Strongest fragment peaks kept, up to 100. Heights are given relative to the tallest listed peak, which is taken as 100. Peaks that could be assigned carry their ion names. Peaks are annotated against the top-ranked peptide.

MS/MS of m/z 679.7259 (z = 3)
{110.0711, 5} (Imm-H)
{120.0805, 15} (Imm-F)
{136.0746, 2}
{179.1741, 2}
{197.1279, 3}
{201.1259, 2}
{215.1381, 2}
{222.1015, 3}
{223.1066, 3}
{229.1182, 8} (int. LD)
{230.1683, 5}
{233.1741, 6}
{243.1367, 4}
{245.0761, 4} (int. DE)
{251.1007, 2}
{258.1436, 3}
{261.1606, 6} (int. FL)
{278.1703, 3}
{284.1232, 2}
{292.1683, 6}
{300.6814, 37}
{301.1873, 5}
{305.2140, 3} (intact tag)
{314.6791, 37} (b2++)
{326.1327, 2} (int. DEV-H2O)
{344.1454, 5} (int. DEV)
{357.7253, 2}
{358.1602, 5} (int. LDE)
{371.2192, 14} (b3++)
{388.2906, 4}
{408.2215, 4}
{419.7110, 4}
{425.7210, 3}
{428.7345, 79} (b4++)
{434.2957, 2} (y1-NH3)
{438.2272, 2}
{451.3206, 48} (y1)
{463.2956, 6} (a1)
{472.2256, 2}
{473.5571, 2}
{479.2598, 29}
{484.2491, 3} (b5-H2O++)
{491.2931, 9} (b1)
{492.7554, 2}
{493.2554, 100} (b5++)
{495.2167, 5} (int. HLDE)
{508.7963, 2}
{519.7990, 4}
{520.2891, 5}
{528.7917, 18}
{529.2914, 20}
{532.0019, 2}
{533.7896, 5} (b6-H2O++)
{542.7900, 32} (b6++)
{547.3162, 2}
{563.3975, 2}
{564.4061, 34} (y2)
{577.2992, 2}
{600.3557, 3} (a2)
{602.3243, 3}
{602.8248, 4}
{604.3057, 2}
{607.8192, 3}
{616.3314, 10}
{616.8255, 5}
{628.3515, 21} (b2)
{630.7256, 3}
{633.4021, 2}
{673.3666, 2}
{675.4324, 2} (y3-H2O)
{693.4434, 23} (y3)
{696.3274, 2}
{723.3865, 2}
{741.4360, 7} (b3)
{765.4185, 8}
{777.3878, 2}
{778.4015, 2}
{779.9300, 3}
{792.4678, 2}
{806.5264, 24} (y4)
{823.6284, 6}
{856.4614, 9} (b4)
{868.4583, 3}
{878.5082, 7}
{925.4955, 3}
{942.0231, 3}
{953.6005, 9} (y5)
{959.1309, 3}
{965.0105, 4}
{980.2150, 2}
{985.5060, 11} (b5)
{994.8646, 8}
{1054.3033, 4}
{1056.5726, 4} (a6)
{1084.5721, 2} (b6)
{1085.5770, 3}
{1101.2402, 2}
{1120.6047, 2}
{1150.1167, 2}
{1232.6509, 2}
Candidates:
  (tmtpro)-WHLDEVFLELK(tmtpro) (almost certain)
Chemical formula: C85[13C]14H151N17[15N]4O24; Calculated monoisotopic mass: 2036.1592 Da; Mass error: -1.6 ppm; Explained intensity: 64%; Bond coverage: 10 of 10; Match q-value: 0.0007; Protein: Cytochrome c oxidase assembly factor 1 homolog (COA1, Q9GZY4); Position in protein: 115-125; Protein's organism: Homo sapiens; Precursor neutral mass: 2036.156 Da; Residues the ladder does not order: none

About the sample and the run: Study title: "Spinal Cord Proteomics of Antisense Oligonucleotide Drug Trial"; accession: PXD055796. Organism of origin: Homo sapiens. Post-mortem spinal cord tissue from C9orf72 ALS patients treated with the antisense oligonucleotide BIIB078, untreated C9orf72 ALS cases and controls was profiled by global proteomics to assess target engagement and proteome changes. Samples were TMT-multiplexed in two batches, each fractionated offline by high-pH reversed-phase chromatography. Sample conditions: run type: fraction series; material: spinal cord tissue; extract: high-pH reversed-phase peptide fraction; fraction: 06. The proteins had been digested by trypsin. Tandem mass spectra were obtained on Orbitrap Astral by means of HCD fragmentation.